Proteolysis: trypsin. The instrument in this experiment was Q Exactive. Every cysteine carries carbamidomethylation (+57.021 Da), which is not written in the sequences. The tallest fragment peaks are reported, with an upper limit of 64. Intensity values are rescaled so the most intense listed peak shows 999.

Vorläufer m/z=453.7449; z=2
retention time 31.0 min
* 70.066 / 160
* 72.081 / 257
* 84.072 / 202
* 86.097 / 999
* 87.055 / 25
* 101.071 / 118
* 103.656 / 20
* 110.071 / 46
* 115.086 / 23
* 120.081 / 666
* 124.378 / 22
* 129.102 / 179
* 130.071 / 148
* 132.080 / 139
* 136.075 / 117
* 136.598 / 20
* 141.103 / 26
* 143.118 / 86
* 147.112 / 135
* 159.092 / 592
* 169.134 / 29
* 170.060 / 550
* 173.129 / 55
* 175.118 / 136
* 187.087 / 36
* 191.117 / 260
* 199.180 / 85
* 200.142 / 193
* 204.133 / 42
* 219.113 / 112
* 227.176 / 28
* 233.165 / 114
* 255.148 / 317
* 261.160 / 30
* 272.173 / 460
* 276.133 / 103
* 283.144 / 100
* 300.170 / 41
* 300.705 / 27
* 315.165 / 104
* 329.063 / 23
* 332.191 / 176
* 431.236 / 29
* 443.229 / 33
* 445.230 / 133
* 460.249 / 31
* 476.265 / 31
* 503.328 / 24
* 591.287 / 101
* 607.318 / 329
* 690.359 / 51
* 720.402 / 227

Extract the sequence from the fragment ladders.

Neutral precursor mass: 905.475 Da, from m/z 453.7449 at charge 2+.

The y-ion series, read from the C-terminus, with a start of 19.018 (water plus a proton):
y1 147.112: +128.094 = K
y2 204.133: +57.021 = G
y3 332.191: +128.058 = Q
y4 460.249: +128.058 = Q
y5 607.318: +147.069 = F
y6 720.402: +113.084 = L/I
Whole peptide (MH+) minus the last y ion: 186.08 = W

Sequence matched: WLFQQGK (theoretical mass 905.476 Da). The masses do not tell L from I, so that choice is not read from the ladders.

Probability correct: 99%
Fragment annotation: y_1 at 147.112, y_2 at 204.133, y_3 at 332.191, y_4 at 460.249, y_5 at 607.318, y_6 at 720.402, b_2 at 300.170, y_1-H2O at 129.102, y_3-NH3 at 315.165, a_2 at 272.173, precursor-NH3++ at 445.230, int(LF-CO) at 233.165, int(LF) at 261.160, int(FQ) at 276.133, Imm-L/I at 86.097, Imm-Q at 101.071, Imm-F at 120.081, Imm-W at 159.092